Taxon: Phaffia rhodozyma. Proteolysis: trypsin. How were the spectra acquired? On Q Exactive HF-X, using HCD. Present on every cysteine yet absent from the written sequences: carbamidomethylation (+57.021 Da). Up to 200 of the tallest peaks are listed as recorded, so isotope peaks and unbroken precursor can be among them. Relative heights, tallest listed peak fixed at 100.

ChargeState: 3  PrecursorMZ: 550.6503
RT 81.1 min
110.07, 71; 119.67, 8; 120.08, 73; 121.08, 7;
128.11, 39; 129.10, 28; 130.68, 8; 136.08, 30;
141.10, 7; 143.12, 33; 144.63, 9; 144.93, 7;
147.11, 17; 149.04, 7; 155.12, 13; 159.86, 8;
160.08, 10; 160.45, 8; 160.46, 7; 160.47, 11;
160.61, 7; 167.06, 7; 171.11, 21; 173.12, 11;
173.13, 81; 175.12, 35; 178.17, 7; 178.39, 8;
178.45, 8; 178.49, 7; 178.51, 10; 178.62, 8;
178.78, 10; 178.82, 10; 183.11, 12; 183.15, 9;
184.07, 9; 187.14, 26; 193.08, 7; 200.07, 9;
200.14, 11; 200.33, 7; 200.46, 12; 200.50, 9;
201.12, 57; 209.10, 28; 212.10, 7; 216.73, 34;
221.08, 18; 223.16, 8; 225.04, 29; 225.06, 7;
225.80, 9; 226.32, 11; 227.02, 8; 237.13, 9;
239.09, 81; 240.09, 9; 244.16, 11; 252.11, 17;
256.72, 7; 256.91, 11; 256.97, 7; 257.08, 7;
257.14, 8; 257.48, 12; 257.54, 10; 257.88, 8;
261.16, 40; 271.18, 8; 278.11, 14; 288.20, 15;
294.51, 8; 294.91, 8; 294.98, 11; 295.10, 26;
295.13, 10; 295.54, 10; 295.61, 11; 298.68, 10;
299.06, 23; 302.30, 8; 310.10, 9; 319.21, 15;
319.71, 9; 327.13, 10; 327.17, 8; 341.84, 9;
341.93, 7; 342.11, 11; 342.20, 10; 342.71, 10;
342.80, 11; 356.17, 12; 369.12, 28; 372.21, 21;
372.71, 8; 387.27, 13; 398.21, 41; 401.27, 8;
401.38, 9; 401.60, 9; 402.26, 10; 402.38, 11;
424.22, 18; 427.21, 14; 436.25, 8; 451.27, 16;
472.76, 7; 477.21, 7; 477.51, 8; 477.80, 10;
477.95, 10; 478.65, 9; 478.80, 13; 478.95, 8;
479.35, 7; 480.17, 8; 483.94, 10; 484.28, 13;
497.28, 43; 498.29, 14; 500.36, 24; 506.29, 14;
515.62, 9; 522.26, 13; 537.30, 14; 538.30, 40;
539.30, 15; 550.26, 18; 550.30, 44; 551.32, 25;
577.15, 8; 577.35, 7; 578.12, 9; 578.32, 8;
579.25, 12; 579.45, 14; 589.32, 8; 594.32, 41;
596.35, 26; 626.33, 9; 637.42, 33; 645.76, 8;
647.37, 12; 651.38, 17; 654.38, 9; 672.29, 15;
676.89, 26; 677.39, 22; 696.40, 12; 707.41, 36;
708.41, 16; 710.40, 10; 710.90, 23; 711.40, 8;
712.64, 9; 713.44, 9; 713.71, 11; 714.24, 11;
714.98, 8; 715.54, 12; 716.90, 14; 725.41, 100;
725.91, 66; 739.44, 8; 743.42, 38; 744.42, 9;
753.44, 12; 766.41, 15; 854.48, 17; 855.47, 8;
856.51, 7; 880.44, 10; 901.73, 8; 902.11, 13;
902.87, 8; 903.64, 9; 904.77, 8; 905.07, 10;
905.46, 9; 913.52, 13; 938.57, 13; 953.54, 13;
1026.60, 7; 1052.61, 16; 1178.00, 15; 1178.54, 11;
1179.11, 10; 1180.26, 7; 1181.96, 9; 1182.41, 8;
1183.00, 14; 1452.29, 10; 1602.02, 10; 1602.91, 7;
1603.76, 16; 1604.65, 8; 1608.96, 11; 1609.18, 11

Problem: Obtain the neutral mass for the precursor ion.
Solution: Result 1648.929 Da; calc: (m/z − 1.00728) × 3.

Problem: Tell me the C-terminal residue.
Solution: K, lysine.

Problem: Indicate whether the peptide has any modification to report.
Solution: No modification to report.

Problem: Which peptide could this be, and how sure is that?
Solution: VTPPTQLGIFVVHNK
Conf.: 99%

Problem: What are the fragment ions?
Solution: 725.41 y13++ | 173.13 a2 | 120.08 immonium F | 110.07 immonium H | 725.91 y13++ isotope | 201.12 b2 | 497.28 y4 | 398.21 y3 | 594.32 int(PPTQLG) | 261.16 y2 | 743.42 y6 | 129.10 y1-H2O | 596.35 y5 | 676.89 y12++ | 677.39 y12++ isotope | 372.21 y6++ | 424.22 int(PPTQ) | 147.11 y1 | 716.90 y13-NH3++ | 537.30 int(PPTQL) | 498.29 y4 isotope | 484.28 y13+++ isotope | 913.52 y8 | 183.11 b2-H2O | 298.68 y5++ | 483.94 y13+++ | 744.42 y6 isotope | 372.71 y6++ isotope | 327.17 int(PTQ) | 856.51 y7 | 1026.60 y9 | 121.08 immonium F isotope